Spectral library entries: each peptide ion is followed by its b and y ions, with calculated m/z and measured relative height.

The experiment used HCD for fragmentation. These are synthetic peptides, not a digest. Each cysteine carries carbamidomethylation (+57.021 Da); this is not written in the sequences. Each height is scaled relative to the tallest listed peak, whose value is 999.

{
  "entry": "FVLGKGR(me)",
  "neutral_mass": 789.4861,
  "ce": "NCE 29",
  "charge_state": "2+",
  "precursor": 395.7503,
  "mz_values": [189.135, 216.140, 246.156, 247.144, 272.682, 322.216, 374.251, 431.272, 544.357, 643.425],
  "intensity_values": [40, 40, 40, 230, 290, 100, 50, 480, 999, 80],
  "ion": ["y1", "y4++", "y2", "b2", "y5++", "y6++", "y3", "y4", "y5", "y6"]
}

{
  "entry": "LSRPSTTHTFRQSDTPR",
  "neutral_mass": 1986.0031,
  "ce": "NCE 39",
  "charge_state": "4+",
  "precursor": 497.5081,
  "mz_values": [175.119, 201.123, 272.172, 357.224, 373.219, 415.543, 430.223, 449.225, 488.246, 491.259, 503.757, 541.309, 544.269, 554.281, 575.278, 596.303, 604.971, 622.810, 625.314, 642.357, 673.334, 703.337, 743.405, 767.374, 807.903, 815.900],
  "intensity_values": [500, 80, 170, 170, 589, 80, 70, 80, 70, 120, 300, 140, 70, 999, 190, 110, 60, 400, 410, 190, 160, 90, 270, 100, 70, 170],
  "ion": ["y1", "b2", "y2", "b3", "y3", "y10+++", "y7++", "y11+++", "y4", "b9++", "y8++", "b5", "y14+++", "y9++", "y5", "y15+++", "b16+++", "y10++", "y16+++", "b6", "y11++", "y6", "b7", "y13++", "b14++", "y14++"]
}

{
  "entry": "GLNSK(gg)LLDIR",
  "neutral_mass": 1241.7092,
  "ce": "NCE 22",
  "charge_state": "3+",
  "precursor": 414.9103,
  "mz_values": [171.113, 175.119, 258.661, 285.156, 288.203, 307.666, 315.203, 364.208, 372.188, 403.230, 420.751, 436.272, 479.788, 516.314, 536.809, 614.326, 629.398, 727.410, 871.536],
  "intensity_values": [280, 70, 140, 140, 659, 60, 60, 30, 50, 949, 30, 90, 350, 999, 789, 170, 619, 280, 60],
  "ion": ["b2", "y1", "y4++", "b3", "y2", "b5++", "y5++", "b6++", "b4", "y3", "b7++", "y6++", "y7++", "y4", "y8++", "b5", "y5", "b6", "y6"]
}

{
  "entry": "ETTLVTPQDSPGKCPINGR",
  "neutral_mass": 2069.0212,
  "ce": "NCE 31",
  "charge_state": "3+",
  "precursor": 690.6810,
  "mz_values": [175.119, 231.098, 332.145, 346.183, 445.229, 499.764, 543.280, 556.320, 600.793, 664.822, 713.349, 716.351, 763.873, 813.407, 869.949, 870.457, 901.467, 920.473, 998.520, 1085.552, 1200.579, 1425.690],
  "intensity_values": [60, 50, 70, 40, 40, 50, 60, 120, 40, 80, 999, 80, 719, 280, 120, 90, 40, 100, 200, 100, 40, 50],
  "ion": ["y1", "b2", "b3", "y3", "b4", "y9++", "y10++", "y5", "y11++", "y12++", "y13++", "y6", "y14++", "y15++", "y16++", "b8", "y8", "y17++", "y9", "y10", "y11", "y13"]
}

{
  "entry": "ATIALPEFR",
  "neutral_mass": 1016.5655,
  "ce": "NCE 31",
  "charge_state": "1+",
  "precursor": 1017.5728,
  "mz_values": [175.119, 286.176, 322.187, 357.213, 470.297, 548.283],
  "intensity_values": [722, 230, 999, 891, 154, 584],
  "ion": ["y1", "b3", "y2", "b4", "b5", "y4"]
}

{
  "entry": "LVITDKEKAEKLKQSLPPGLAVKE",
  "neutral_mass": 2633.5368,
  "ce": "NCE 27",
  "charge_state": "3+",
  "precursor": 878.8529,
  "mz_values": [148.060, 213.160, 276.155, 326.244, 375.224, 405.740, 427.292, 446.261, 542.318, 559.345, 569.827, 628.366, 633.874, 684.909, 690.417, 713.419, 748.956, 754.464, 799.456, 810.472, 812.985, 854.504, 856.501, 913.043, 918.551, 923.556, 927.551, 961.570, 983.073, 1010.588, 1038.607, 1047.120, 1095.149, 1104.634, 1127.631, 1130.667, 1138.647, 1155.157, 1180.202, 1211.699, 1255.726, 1266.742, 1368.810],
  "intensity_values": [30, 240, 420, 70, 110, 20, 40, 90, 30, 20, 20, 70, 100, 150, 60, 70, 380, 340, 60, 989, 210, 50, 130, 999, 60, 60, 40, 110, 80, 170, 40, 100, 120, 100, 60, 370, 190, 190, 599, 230, 40, 60, 50],
  "ion": ["y1", "b2", "y2", "b3", "y3", "y8++", "b4", "y4", "b5", "y5", "y11++", "b11++", "y12++", "b12++", "y13++", "y7", "b13++", "y14++", "b7", "y8", "b14++", "y16++", "b15++", "b16++", "y17++", "y9", "b8", "b17++", "y18++", "y10", "b19++", "y19++", "b20++", "y20++", "b10", "b21++", "y11", "y21++", "b22++", "y22++", "b11", "y12", "b12"]
}

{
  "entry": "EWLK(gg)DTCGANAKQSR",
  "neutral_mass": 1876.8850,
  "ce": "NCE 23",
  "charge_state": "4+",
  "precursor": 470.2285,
  "mz_values": [175.119, 316.129, 331.163, 352.196, 364.845, 387.714, 390.210, 403.188, 416.225, 483.900, 496.241, 518.305, 521.595, 546.764, 583.621, 604.278, 725.347, 831.443, 852.394],
  "intensity_values": [20, 40, 100, 20, 140, 40, 40, 70, 669, 629, 999, 30, 719, 340, 40, 480, 20, 20, 20],
  "ion": ["y1", "b2", "y9+++", "y6++", "y10+++", "y7++", "y3", "y11+++", "y8++", "y12+++", "y9++", "y4", "y13+++", "y10++", "y14+++", "y11++", "y12++", "y8", "b14++"]
}

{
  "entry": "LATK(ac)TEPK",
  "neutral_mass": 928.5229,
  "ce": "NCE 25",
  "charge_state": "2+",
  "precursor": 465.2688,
  "mz_values": [147.113, 185.128, 244.166, 286.176, 373.208, 408.727, 474.256, 557.329, 644.361, 686.372, 745.409, 816.446],
  "intensity_values": [30, 430, 320, 40, 480, 130, 190, 10, 160, 30, 999, 390],
  "ion": ["y1", "b2", "y2", "b3", "y3", "y7++", "y4", "b5", "y5", "b6", "y6", "y7"]
}

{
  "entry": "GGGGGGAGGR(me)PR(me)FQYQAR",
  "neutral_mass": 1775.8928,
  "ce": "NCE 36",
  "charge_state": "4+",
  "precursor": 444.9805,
  "mz_values": [115.050, 172.072, 175.119, 229.093, 246.156, 374.215, 436.242, 455.250, 478.929, 483.255, 497.936, 516.943, 535.950, 537.278, 540.291, 554.957, 573.964, 665.337, 812.405],
  "intensity_values": [669, 210, 270, 70, 20, 30, 20, 280, 300, 20, 480, 999, 669, 110, 410, 579, 40, 120, 40],
  "ion": ["b2", "b3", "y1", "b4", "y2", "y3", "y10+++", "y11+++", "y12+++", "b12++", "y13+++", "y14+++", "y15+++", "y4", "y8++", "y16+++", "y17+++", "y5", "y6"]
}